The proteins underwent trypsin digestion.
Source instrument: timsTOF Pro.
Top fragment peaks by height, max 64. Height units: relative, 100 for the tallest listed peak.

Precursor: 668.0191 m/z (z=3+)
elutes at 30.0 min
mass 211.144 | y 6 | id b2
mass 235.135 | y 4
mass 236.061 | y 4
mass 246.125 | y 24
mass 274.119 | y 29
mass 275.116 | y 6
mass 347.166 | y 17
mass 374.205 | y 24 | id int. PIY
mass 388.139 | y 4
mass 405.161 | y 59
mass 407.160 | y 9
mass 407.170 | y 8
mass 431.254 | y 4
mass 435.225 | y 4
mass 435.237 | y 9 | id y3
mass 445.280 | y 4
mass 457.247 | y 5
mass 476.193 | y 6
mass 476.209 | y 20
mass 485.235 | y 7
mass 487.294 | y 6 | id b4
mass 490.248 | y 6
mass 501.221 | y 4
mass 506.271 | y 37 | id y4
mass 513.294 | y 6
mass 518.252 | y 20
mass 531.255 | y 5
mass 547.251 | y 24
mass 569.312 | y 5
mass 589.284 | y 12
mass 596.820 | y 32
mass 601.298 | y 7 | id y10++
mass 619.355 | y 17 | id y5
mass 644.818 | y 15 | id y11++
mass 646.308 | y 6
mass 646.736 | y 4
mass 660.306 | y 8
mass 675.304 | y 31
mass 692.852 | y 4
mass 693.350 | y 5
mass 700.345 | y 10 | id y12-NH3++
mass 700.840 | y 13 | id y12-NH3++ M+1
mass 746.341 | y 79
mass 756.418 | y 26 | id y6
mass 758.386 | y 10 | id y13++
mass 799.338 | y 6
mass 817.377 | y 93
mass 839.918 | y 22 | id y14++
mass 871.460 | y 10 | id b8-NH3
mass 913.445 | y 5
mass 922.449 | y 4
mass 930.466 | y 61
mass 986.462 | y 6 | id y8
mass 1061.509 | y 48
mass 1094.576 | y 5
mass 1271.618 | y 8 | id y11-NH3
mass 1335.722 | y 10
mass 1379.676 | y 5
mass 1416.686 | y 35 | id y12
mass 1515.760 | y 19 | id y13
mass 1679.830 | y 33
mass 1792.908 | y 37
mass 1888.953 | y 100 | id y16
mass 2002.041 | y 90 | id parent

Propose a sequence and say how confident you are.
IPIYVQSSKDDHIAPYR
Probability: 0.99
Likely also present: C[Carbamidomethyl]LMLAAQAEGDR, charge 2, m/z 667.81; its peaks: y3 347.166, b3 405.161, y4 476.209, y5 547.251, b5 589.284, y6 675.304, y7 746.341, y8 817.377, y9 930.466, y10 1061.509